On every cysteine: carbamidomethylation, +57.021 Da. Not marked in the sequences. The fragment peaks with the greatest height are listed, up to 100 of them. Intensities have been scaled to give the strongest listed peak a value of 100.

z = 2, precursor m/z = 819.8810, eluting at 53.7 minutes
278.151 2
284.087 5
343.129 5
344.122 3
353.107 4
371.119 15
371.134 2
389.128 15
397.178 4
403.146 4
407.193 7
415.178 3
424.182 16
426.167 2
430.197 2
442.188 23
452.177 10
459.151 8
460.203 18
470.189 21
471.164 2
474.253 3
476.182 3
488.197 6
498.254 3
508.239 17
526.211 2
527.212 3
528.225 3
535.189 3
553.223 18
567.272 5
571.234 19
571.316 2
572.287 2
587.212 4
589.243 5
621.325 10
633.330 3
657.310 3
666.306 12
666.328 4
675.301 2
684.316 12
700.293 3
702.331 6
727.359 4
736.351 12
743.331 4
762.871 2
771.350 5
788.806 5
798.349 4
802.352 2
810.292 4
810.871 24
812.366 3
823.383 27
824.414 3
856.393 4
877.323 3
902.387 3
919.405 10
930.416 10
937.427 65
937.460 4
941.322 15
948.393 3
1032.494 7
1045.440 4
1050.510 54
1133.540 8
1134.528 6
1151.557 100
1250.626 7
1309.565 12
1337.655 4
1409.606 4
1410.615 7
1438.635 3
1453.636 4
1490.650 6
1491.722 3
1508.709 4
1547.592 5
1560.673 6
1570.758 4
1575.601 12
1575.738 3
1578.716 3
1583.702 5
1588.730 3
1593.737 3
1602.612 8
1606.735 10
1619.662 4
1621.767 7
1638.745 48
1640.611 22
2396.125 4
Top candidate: EGDSVTLNSDLTEMK - secure, 99%
Modified residues: none | Calculated monoisotopic mass: 1637.7454 Da | Mass error: +1.2 ppm | Neutral mass: 1637.747 Da | Order not fixed by the main ion series: E1-D3, M14-K15
Labelled peaks: 278.151 (y2), 284.087 (b3-H2O), 371.119 (b4-H2O), 389.128 (b4), 407.193 (y3), 460.203 (a5), 470.189 (b5-H2O), 488.197 (b5), 508.239 (y4), 567.272 (y10-H2O 2+), 571.234 (b6-H2O), 589.243 (b6), 621.325 (y5), 684.316 (b7-H2O), 702.331 (b7), 736.351 (y6), 810.871 (prec-H2O 2+), 823.383 (y7), 919.405 (y8-H2O), 937.427 (y8), 1032.494 (y9-H2O), 1050.510 (y9), 1133.540 (y10-H2O), 1134.528 (y10-NH3), 1151.557 (y10), 1250.626 (y11), 1337.655 (y12), 1638.745 (prec)

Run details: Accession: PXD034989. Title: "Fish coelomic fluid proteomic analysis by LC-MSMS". Digestion enzyme: trypsin. Run on timsTOF Pro.